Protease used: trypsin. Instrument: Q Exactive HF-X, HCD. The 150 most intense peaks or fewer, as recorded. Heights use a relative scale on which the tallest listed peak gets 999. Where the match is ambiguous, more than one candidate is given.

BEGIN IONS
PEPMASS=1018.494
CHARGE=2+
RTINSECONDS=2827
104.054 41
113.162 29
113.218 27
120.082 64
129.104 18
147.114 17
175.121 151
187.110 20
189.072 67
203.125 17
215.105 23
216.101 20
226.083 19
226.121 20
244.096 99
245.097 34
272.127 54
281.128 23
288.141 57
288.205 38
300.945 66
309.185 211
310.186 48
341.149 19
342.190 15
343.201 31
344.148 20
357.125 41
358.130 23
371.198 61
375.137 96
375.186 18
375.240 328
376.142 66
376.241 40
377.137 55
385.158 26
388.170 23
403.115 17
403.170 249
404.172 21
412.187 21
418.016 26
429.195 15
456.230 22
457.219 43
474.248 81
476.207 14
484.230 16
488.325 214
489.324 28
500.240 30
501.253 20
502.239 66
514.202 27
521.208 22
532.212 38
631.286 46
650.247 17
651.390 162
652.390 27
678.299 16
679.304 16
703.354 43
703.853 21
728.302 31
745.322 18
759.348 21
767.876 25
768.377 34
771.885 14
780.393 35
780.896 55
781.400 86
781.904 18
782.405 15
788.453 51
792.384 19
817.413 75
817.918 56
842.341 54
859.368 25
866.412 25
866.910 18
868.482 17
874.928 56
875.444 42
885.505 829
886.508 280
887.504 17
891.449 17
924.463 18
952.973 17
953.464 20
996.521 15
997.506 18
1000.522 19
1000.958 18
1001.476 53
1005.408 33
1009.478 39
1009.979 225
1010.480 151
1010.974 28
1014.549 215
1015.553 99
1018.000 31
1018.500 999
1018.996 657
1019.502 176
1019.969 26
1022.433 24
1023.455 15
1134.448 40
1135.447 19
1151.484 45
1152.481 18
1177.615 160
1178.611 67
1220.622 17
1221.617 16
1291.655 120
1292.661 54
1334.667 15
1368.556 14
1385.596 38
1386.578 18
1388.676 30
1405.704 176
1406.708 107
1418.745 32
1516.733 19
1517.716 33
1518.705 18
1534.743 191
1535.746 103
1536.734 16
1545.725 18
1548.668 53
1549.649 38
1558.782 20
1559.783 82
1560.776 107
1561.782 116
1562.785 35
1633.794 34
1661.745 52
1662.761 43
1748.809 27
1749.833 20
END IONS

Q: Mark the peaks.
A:
y1+: 175.12
y2+: 288.21
y3+: 375.24
y4+: 488.33
y5+: 651.39
y6+: 788.45
y7+: 885.51
y8+: 1014.55
y9+: 1177.62
y10+: 1291.66
y11+: 1405.70
y11++: 703.35
y12+: 1534.74
y12++: 767.88
y13++: 817.41
y14++: 874.93
y15++: 924.46
y16++: 952.97
b2+: 189.07
b3+: 288.14
b4+: 403.17
b5+: 502.24
b6+: 631.29
b7+: 745.32
b8+: 859.37
b9+: 1022.43
b10+: 1151.48
b12+: 1385.60
b13+: 1548.67
b14+: 1661.75
y7-NH3+: 868.48
y11-NH3+: 1388.68
y12-H2O+: 1516.73
y12-NH3+: 1517.72
y14-NH3++: 866.41
b4-H2O+: 385.16
b5-H2O+: 484.23
b7-NH3+: 728.30
b8-NH3+: 842.34
b9-NH3+: 1005.41
b10-NH3+: 1134.45
b12-NH3+: 1368.56
parent-H2O++: 1009.48
parent-NH3++: 1009.98
parent++: 1018.50
int. VD-CO: 187.11
int. VD: 215.11
int. EN-CO: 216.10
int. EN-H2O: 226.08
int. EN: 244.10
int. GVD: 272.13
int. DVE: 344.15
int. GVDV: 371.20
int. HYIS: 501.25
int. ENNY: 521.21
imm(M): 104.05
int. EN isotope: 245.10
y3+ isotope: 376.24
b4+ isotope: 404.17
y4+ isotope: 489.32
y5+ isotope: 652.39
y11++ isotope: 703.85
y12++ isotope: 768.38
y13++ isotope: 817.92
y14-NH3++ isotope: 866.91
y7+ isotope: 886.51
y7+ 2nd isotope: 887.50
parent-NH3++ isotope: 1010.48
parent-NH3++ 2nd isotope: 1010.97
y8+ isotope: 1015.55
parent++ isotope: 1019.00
parent++ 2nd isotope: 1019.50
b10-NH3+ isotope: 1135.45
b10+ isotope: 1152.48
y9+ isotope: 1178.61
y10+ isotope: 1292.66
y11+ isotope: 1406.71
y12+ isotope: 1535.75
b14+ isotope: 1662.76

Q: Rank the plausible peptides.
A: MGVDVENNYEPHYISIR
Conf.: firm

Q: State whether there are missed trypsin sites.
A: No.